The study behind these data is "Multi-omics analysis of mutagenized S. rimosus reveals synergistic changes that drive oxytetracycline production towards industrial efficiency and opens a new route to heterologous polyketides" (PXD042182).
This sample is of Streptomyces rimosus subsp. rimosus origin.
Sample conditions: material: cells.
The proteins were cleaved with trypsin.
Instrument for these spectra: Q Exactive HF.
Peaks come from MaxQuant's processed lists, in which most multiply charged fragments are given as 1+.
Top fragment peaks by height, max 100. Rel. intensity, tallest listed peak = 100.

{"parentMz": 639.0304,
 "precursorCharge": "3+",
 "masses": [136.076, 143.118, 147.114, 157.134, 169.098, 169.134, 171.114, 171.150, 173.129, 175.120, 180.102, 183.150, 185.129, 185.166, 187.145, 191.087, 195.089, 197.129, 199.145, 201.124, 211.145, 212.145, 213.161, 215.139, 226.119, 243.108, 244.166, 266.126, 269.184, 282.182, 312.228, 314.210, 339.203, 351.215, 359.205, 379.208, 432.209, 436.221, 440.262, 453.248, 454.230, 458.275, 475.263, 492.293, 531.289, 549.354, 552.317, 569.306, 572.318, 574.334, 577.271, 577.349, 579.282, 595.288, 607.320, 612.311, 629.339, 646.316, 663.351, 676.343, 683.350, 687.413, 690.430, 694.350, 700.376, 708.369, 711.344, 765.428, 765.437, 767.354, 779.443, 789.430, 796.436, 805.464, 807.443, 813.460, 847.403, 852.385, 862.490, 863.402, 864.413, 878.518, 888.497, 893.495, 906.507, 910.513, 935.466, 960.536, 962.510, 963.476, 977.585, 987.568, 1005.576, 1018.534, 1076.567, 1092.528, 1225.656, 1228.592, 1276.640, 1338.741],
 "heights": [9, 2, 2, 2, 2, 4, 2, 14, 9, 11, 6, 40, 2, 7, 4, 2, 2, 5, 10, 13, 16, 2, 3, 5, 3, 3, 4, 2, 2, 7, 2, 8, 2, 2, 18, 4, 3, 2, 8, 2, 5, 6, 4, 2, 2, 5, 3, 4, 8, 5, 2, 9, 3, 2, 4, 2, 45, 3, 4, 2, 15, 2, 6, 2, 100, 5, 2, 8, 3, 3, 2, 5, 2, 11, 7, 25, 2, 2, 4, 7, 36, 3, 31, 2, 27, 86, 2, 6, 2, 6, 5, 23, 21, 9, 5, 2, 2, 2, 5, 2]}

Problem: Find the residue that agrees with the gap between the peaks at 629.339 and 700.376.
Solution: Gap: 71.037 | Match: alanine (A) | Residue mass: 71.037

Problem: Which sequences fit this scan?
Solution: VVLAGHLDTVPIAGNVPSR, very high, 99%

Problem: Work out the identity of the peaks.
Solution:
| m/z | ion |
|---|---|
| 157.134 | LA-CO internal |
| 169.134 | VP-CO internal |
| 171.150 | a(2) |
| 173.129 | TV-CO internal |
| 175.120 | y(1) |
| 183.150 | PI-CO internal |
| 185.129 | LA internal |
| 185.166 | VL-CO internal |
| 195.089 | GH internal |
| 197.129 | VP internal |
| 199.145 | b(2) |
| 201.124 | TV internal |
| 211.145 | PI internal |
| 212.145 | PI internal M+1 |
| 213.161 | VL internal |
| 243.108 | AGN internal |
| 266.126 | AGH internal |
| 282.182 | PIA internal |
| 312.228 | b(3) |
| 339.203 | PIAG internal |
| 359.205 | y(3) |
| 379.208 | LAGH internal |
| 440.262 | y(4)-H2O |
| 453.248 | PIAGN internal |
| 458.275 | y(4) |
| 549.354 | a(6) |
| 552.317 | PIAGNV internal |
| 572.318 | y(5) |
| 577.349 | b(6) |
| 612.311 | y(6)-NH3 |
| 629.339 | y(6) |
| 683.350 | y(7)-NH3 |
| 690.430 | b(7) |
| 700.376 | y(7) |
| 796.436 | y(8)-NH3 |
| 805.464 | b(8) |
| 813.460 | y(8) |
| 878.518 | a(9) |
| 888.497 | b(9)-H2O |
| 893.495 | y(9)-NH3 |
| 906.507 | b(9) |
| 910.513 | y(9) |
| 977.585 | a(10) |
| 987.568 | b(10)-H2O |
| 1005.576 | b(10) |
| 1225.656 | y(12) |
| 1338.741 | y(13) |

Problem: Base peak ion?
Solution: The ion at m/z 700.376 is y(7), corresponding to the last 7 residues (AGNVPSR), charge 1+.

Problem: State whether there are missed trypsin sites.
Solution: None present.

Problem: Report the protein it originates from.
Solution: Succinyl-diaminopimelate desuccinylase (dapE3, A0ABY3YYV3), residues 71 to 89.

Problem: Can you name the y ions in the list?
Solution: y1, y3, y4, y5, y6, y7, y8, y9, y12 and y13.